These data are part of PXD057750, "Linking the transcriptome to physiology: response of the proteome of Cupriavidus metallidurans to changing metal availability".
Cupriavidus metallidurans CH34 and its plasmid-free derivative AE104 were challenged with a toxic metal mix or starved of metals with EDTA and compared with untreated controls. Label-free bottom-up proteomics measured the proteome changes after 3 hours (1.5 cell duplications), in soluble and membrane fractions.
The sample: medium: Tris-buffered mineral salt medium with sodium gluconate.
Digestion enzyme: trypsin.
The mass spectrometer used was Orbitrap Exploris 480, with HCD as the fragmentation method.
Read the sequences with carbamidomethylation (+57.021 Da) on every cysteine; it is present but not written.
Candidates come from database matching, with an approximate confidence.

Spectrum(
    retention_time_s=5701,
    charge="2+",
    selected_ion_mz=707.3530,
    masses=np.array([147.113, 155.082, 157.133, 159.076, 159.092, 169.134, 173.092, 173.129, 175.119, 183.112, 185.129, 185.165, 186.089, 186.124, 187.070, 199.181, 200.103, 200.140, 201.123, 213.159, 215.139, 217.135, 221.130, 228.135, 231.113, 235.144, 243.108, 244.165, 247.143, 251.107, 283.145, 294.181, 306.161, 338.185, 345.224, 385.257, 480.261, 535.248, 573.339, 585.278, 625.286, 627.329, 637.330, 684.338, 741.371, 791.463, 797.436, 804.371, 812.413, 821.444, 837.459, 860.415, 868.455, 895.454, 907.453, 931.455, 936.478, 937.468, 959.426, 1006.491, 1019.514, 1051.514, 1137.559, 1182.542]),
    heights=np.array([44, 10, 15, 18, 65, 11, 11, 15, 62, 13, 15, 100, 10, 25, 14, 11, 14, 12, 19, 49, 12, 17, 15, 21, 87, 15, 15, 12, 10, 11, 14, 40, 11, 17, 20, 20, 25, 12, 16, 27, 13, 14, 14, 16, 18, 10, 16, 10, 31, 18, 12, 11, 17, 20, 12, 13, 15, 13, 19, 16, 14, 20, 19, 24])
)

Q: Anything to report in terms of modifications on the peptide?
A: Yes, modified as follows: oxidation on M5.

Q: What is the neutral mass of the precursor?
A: It is 1412.691 Da, since (m/z − 1.00728) × 2 gives that value.

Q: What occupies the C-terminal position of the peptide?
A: Lysine (K)

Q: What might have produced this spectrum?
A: VLNQM(ox)ANFWFK [confident, 99%]

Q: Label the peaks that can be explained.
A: y1 at 147.113, immonium W at 159.092, a2 at 185.165, b2 at 213.159, y2 at 294.181, y3 at 480.261, b5-NH3 at 585.278, y4 at 627.329, y5 at 741.371, y6 at 812.413, y7 at 959.426

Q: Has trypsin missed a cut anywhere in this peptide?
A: No missed sites.

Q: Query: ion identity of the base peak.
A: It is a2 at m/z 185.165: the first 2 residues (VL), charge 1+, minus CO.

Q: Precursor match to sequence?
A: theoretical_mz=707.3528; error=+0.3 ppm.